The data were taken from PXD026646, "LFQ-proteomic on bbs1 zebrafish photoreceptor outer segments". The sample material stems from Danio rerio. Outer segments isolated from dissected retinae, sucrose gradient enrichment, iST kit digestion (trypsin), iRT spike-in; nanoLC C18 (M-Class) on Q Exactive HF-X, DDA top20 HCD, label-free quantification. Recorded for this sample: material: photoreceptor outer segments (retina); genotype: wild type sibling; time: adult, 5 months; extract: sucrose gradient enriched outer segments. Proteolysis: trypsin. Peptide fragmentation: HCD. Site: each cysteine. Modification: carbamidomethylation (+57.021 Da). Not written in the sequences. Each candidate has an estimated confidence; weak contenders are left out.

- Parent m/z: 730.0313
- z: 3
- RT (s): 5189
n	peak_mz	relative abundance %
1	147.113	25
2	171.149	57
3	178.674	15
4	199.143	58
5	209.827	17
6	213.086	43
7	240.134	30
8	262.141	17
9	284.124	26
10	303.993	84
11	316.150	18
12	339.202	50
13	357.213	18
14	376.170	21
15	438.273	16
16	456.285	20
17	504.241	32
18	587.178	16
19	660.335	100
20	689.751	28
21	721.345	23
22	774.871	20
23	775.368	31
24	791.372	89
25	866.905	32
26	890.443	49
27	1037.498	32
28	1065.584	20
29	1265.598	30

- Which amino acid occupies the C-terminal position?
  K = lysine.

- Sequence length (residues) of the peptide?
  The peptide is 21 residues long.

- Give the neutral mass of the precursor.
  The neutral mass is 2187.072 Da, from (m/z − 1.00728) × 3.

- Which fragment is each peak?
  147.113 y(1)
262.141 y(2)
504.241 y(4)
660.335 y(6)
791.372 y(7)
890.443 y(8)
1037.498 y(9)
1265.598 y(11)
774.871 y(14)++
866.905 y(16)++
199.143 b(2)
456.285 b(5)
438.273 b(5)-H2O
171.149 a(2)
213.086 int. PD
284.124 int. PDA
357.213 int. VVSA
376.170 int. PMF
775.368 y(14)++ M+1

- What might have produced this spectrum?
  {"VVVSAPSPDAPMFVMGVNQDK": "99%"}

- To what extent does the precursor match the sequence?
  Calculated m/z: 730.0307; error: +0.8 ppm.

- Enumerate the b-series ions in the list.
  b2 and b5.